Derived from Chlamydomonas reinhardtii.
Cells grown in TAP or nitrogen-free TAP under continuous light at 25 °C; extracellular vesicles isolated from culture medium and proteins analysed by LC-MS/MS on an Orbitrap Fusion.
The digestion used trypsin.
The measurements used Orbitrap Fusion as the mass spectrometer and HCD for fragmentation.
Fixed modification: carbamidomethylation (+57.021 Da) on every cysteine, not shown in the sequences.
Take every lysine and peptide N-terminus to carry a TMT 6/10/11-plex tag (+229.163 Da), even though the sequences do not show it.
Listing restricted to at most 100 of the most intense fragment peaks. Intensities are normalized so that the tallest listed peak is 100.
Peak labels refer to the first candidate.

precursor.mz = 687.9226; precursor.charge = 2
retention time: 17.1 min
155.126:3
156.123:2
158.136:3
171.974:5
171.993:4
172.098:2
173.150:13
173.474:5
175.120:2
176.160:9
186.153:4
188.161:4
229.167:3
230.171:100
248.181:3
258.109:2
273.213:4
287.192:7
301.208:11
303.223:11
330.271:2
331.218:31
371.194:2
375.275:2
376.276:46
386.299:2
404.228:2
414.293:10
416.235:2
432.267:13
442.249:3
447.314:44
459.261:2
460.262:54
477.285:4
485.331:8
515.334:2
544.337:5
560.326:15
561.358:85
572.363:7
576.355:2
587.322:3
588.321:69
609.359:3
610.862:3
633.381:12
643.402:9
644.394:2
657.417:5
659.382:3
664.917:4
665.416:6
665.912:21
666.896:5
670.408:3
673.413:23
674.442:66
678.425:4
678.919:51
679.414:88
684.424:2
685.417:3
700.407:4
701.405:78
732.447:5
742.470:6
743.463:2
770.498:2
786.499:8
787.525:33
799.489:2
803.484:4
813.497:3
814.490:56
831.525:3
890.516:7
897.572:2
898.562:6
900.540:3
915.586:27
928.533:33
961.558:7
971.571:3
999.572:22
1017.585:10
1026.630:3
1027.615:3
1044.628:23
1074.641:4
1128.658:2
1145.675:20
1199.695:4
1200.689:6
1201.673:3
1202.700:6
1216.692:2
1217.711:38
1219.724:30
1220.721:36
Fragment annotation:
- 376.28: y1 +K
- 447.31: y2 +A
- 576.36: y3 +E
- 633.38: y4 +G
- 732.45: y5 +V
- 803.48: y6 +A
- 890.52: y7 +S
- 961.56: y8 +A
- 1074.64: y9 +I
- 301.21: b1 +A
- 414.29: b2 +I
- 485.33: b3 +A
- 572.36: b4 +S
- 643.40: b5 +A
- 742.47: b6 +V
- 799.49: b7 +G
- 928.53: b8 +E
- 999.57: b9 +A
- 273.21: a1
- 386.30: a2
- 900.54: a8
- 971.57: a9
- 678.92: parent-H2O²⁺
- 679.41: parent-NH3²⁺
- 258.11: int GEA
- 230.17: cleaved tag
Putative peptide: AIASAVGEAK
How sure: confident
Also possible: none close
Chemical formula: C55[13C]8H109N13[15N]2O18
Calculated mass: 1373.8284 Da
Precursor mass error: +1.6 ppm
Backbone bonds with an ion: 9 of 9
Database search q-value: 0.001
Taxon: Chlamydomonas reinhardtii
Order taken from the database: none
Looks chimeric with: TEQLINAK [z=2] - b2 460.26, y3 561.36, b3 588.32, y4 674.44, b4 701.41, y5 787.53, b5 814.49, y6 915.59, y7 1044.63